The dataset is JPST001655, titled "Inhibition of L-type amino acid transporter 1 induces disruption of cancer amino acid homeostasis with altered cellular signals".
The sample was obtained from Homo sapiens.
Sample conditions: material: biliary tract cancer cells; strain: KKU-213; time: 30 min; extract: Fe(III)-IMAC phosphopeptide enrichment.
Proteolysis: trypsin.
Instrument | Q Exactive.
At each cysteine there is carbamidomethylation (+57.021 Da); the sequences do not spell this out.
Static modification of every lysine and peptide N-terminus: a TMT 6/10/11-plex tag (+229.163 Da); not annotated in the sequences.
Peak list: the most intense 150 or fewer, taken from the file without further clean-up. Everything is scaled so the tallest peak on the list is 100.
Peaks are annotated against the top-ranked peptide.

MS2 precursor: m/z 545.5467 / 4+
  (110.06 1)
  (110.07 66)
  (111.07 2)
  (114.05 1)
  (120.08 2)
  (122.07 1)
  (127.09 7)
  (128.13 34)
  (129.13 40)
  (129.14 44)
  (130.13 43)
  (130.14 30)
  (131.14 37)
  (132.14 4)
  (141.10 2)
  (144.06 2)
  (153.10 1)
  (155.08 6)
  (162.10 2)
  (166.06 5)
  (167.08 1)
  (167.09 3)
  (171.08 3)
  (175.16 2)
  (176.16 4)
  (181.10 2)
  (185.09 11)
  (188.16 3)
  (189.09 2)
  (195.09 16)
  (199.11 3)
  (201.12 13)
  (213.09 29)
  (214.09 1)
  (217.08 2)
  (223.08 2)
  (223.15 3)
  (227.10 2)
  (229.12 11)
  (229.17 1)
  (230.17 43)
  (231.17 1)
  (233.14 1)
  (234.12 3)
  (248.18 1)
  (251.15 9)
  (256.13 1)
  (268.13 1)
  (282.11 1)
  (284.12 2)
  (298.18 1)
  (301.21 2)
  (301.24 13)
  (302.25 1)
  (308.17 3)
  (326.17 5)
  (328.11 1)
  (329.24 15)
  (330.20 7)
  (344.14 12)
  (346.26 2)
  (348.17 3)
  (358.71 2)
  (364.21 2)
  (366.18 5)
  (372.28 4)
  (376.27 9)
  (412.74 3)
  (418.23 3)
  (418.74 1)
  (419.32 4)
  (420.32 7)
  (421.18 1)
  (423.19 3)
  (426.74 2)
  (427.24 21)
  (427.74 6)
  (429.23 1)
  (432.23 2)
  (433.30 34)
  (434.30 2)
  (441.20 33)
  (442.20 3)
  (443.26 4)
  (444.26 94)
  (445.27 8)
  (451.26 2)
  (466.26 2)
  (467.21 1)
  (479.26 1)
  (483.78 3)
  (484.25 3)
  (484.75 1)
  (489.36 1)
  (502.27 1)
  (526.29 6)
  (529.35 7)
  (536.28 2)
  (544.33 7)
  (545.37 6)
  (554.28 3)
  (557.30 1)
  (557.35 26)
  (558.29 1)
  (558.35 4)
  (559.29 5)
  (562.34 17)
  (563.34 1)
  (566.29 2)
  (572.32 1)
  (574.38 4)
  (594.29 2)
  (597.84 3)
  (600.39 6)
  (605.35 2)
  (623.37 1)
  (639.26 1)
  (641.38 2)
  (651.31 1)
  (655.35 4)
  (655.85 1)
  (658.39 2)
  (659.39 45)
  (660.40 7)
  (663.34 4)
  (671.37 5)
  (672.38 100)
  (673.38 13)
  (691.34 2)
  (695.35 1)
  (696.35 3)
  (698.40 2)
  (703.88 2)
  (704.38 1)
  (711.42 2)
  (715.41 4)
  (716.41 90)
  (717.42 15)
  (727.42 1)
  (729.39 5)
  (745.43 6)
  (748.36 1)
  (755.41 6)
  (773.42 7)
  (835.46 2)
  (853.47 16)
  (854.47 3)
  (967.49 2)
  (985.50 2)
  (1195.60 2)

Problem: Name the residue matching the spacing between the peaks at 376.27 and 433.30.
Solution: Measured gap 57.03 versus residue mass 57.02: a match to glycine (G).

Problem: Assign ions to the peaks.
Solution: 110.07: Imm-H, 111.07: Imm-H isotope, 127.09: internal-GP-CO, 128.13: reporter, 129.13: reporter, 129.14: reporter, 130.13: reporter, 130.14: reporter, 131.14: reporter, 132.14: reporter isotope, 155.08: internal-GP, 167.09: internal-HG-CO, 181.10: internal-TP-H2O, 185.09: internal-PD-CO, 189.09: internal-DT-CO, 195.09: internal-HG, 199.11: internal-TP, 201.12: internal-DI-CO, 213.09: internal-PD, 214.09: internal-PD isotope, 217.08: internal-DT, 223.15: internal-IH-CO, 227.10: internal-PE, 229.12: internal-DI, 230.17: cleaved tag, 231.17: cleaved tag isotope, 251.15: internal-IH, 284.12: internal-GPE, 301.24: a(1), 302.25: a(1) isotope, 308.17: internal-IHG, 326.17: internal-PDI, 329.24: b(1), 330.20: y(4)²⁺, 344.14: internal-DID, 358.71: y(5)²⁺, 366.18: internal-DIH, 376.27: y(1), 418.23: y(6)-H2O²⁺, 418.74: y(6)-H2O²⁺ isotope, 421.18: internal-HGPE, 427.24: y(6)²⁺, 427.74: y(6)²⁺ isotope, 433.30: y(2), 434.30: y(2) isotope, 441.20: internal-PDID, 442.20: internal-PDID isotope, 444.26: b(2), 445.27: b(2) isotope, 479.26: internal-IDIH, 483.78: y(7)²⁺, 529.35: a(3), 544.33: y(3)-H2O, 554.28: internal-PDIDI, 557.35: b(3), 558.35: b(3) isotope, 562.34: y(3), 563.34: y(3) isotope, 597.84: y(9)²⁺, 641.38: y(4)-H2O, 655.35: y(10)²⁺, 655.85: y(10)²⁺ isotope, 659.39: y(4), 660.40: y(4) isotope, 672.38: b(4), 673.38: b(4) isotope, 691.34: internal-PDIDIH, 698.40: y(5)-H2O, 703.88: y(11)²⁺, 704.38: y(11)²⁺ isotope, 716.41: y(5), 717.42: y(5) isotope, 745.43: a(5), 755.41: b(5)-H2O, 773.42: b(5), 835.46: y(6)-H2O, 853.47: y(6), 854.47: y(6) isotope, 967.49: b(7)-H2O, 985.50: b(7), 1195.60: b(9)-H2O

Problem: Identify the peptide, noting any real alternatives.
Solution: VDIDTPDIDIHGPEGK
Assignment confidence: high, 99%

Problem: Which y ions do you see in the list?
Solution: y1, y2, y3, y4, y5, y6, y7, y9, y10 and y11.

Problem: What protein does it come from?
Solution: Neuroblast differentiation-associated protein AHNAK (AHNAK, Q09666), residues 4096 to 4111.